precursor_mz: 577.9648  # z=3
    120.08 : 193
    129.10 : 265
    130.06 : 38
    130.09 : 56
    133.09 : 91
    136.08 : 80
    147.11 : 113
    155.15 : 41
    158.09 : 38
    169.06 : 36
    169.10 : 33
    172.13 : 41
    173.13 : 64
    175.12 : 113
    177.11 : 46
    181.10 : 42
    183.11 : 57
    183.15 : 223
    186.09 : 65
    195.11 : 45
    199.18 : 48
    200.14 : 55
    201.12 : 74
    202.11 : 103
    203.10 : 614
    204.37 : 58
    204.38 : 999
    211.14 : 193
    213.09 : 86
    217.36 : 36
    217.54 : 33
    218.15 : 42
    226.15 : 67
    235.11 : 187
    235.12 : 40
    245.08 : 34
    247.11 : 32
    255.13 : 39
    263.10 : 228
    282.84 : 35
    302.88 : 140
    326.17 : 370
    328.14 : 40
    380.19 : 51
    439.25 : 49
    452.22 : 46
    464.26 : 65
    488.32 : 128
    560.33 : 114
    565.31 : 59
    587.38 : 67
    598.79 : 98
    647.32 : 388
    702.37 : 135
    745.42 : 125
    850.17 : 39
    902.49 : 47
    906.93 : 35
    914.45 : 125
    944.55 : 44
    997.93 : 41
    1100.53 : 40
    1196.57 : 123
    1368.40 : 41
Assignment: [Delta:H(2)C(2)]-IADLPPANPDHIGGYR
ID confidence: 85%
PTMs: an acetaldehyde adduct on the N-terminus
Error: -0.8 ppm
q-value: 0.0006
Protein: Electrogenic aspartate/glutamate antiporter SLC25A12, mitochondrial (Slc25a12, Q8BH59)
Position in protein: 625-640
Species: Mus musculus
Observed mass: 1730.873 Da
Annotation: y1 175.12; y4 452.22; y5 565.31; y6 702.37; y8 914.45; y11 1196.57; y11²⁺ 598.79; y12²⁺ 647.32; b2 211.14; b3 326.17; b4 439.25; y1-NH3 158.09; a2 183.15; int PPAN 380.19; imm(Y) 136.08

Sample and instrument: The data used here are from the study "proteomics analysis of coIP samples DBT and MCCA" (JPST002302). Sample species: Mus musculus. Sample conditions: genotype: wild type; treatment: anti-DBT antibody pull-down. Enzyme used for proteolysis: trypsin. Run on Q Exactive, fragmented with HCD.